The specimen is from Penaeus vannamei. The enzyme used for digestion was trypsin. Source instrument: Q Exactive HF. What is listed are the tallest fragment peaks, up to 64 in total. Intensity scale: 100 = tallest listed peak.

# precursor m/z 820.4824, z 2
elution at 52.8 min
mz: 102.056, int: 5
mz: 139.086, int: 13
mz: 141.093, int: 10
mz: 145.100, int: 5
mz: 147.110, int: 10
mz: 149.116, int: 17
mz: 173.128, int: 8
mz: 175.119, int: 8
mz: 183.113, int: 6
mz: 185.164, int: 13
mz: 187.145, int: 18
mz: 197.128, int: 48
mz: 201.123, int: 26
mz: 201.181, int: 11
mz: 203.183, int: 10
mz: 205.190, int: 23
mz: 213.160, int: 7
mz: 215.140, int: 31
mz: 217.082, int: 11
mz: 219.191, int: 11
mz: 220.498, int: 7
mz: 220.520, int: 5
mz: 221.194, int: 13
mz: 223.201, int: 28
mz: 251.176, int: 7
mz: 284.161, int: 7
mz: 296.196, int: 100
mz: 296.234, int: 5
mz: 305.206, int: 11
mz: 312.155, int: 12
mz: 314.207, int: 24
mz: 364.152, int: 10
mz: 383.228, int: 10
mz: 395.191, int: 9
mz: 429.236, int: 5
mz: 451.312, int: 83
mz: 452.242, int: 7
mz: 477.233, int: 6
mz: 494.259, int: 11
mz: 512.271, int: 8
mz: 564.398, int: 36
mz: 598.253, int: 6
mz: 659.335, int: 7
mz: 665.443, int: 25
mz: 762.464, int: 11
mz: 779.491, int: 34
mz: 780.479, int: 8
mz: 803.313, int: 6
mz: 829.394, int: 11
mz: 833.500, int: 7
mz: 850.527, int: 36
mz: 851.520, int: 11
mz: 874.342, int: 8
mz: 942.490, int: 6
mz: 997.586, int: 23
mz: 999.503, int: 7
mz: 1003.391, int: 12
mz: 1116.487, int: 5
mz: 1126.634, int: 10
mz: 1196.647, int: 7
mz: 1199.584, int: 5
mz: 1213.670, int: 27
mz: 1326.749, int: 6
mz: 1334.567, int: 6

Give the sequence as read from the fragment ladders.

Precursor (2+) at m/z 820.4824: neutral mass 1638.950 Da.

y ions: C-terminus first, starting mass water plus a proton (19.018):
y1 451.312: +432.294 = K(+304.21)
y2 564.398: +113.086 = L/I
y3 665.443: +101.045 = T
y4 779.491: +114.048 = N
y5 850.527: +71.036 = A
y6 997.586: +147.059 = F
y7 1126.634: +129.048 = E
y8 1213.670: +87.036 = S
y9 1326.749: +113.079 = L/I
From the last y ion to the intact peptide (MH+): 313.21 = an unassigned stretch

b series read N-terminus first; origin at a proton (1.007):
b2 215.140: +214.133 = a gap (could be L/I + T, in either order)
b3 314.207: +99.067 = V

Reading, N- to C-terminus: [gap 214.133]VLSEFANTLK[iTRAQ8plex] (unresolved stretches are given as masses). L stands for leucine or isoleucine, which have the same mass.

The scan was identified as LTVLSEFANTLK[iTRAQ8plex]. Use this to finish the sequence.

The gap of 214.133 is LT, calculated 214.132.
The whole peptide comes to 1638.950 Da, against 1638.950 measured.

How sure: 99%
Peak labels: 296.196 b3-H2O; 451.312 y1; 197.128 b2-H2O; 850.527 y5; 564.398 y2; 779.491 y4; 215.140 b2; 1213.670 y8; 201.123 internal TV; 665.443 y3; 314.207 b3; 997.586 y6; 187.145 a2; 185.164 internal VL-CO; 217.082 internal SE; 762.464 y4-NH3; 1126.634 y7; 173.128 internal TV-CO; 213.160 internal VL; 833.500 y5-NH3; 1196.647 y8-NH3; 1326.749 y9; 183.113 internal TV-H2O; 477.233 internal LSEF